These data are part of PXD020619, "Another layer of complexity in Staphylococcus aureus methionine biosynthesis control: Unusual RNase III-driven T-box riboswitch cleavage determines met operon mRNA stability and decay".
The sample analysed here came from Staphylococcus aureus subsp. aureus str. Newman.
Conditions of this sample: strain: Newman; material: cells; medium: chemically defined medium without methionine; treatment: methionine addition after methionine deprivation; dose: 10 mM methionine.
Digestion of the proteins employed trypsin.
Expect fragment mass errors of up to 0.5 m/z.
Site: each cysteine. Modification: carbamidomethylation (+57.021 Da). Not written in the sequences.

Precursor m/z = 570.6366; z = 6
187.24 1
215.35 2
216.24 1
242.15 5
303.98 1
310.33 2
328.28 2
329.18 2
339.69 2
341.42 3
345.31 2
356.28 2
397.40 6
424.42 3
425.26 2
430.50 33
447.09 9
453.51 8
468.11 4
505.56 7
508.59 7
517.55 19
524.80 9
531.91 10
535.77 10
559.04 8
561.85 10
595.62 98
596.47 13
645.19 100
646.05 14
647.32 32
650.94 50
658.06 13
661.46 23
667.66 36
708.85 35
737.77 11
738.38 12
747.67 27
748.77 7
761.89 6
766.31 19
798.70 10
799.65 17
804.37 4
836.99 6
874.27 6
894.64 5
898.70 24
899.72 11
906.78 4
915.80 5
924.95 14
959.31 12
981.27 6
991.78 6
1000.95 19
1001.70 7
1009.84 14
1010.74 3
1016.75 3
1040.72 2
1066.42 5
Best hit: VASTITSHDAGYLDKDLETIVGVQTEKPFKR (90%)
Formula: C151H244N40O50 | Calculated monoisotopic mass: 3417.7780 Da | Precursor mass error: -0.6 ppm | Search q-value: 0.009 | From protein: Formate acetyltransferase (pflB, Q99WZ7) | Neutral mass: 3417.776 Da | Order taken from the database: V1-L17, G22-V23, E26-R31
Peak labels: y6 = 804.37 | y7++ +T = 453.51 | y8++ +Q = 517.55 | y10++ +GV = 595.62 | y11++ +V = 645.19 | b17++ = 894.64 | b18++ +E = 959.31 | b19++ +T = 1009.84 | b19-NH3++ or b19-H2O++ = 1000.95